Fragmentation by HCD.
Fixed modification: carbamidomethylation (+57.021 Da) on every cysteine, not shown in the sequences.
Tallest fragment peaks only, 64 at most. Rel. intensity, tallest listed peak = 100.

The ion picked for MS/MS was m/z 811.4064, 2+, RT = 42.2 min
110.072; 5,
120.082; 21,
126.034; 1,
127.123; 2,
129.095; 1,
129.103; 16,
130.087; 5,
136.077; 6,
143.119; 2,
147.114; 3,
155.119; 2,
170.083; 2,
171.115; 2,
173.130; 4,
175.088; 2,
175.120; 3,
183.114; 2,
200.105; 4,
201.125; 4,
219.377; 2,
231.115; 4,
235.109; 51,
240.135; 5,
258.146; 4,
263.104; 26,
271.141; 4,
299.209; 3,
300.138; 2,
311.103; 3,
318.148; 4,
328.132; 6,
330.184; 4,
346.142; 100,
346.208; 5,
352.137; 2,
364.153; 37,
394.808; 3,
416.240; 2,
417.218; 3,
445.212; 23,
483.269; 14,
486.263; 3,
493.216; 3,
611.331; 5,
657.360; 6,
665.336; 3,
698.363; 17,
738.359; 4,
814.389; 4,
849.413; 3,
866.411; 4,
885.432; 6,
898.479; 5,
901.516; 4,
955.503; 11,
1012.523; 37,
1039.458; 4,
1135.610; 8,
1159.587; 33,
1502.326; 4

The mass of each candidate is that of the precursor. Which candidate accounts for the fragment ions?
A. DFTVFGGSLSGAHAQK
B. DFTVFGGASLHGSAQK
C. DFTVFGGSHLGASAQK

A fits best.

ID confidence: 99%
Annotation:
- immonium H, 110.072
- immonium F, 120.082
- y1-18, 129.103
- y1-17, 130.087
- y1, 147.114
- internal TV-28, 173.130
- internal TV-18, 183.114
- internal AQ, 200.105
- internal TV, 201.125
- a2, 235.109
- y2-17, 258.146
- b2, 263.104
- b3-18, 346.142
- y3, 346.208
- b3, 364.153
- b4-18, 445.212
- y4, 483.269
- y6, 611.331
- y7, 698.363
- b15(2+), 738.359
- y9, 898.479
- y10, 955.503
- y11, 1012.523
- y12, 1159.587